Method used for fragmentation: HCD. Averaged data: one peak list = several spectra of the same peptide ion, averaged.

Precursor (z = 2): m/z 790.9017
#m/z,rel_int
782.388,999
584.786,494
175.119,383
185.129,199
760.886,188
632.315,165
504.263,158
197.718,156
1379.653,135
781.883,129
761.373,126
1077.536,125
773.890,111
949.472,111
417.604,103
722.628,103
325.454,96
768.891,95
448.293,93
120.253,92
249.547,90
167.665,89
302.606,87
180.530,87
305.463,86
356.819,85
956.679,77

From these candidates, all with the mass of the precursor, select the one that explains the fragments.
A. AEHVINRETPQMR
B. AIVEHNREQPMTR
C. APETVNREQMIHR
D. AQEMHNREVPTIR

Candidate B: AIVEHNREQPMTR.

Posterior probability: 99%
Ion assignments: 175.119 y(1), 185.129 b(2), 504.263 y(4), 584.786 y(9)++, 632.315 y(5), 761.373 y(6), 781.883 prec-H2O++, 782.388 prec-NH3++, 949.472 b(8), 1077.536 b(9), 1379.653 y(11)-NH3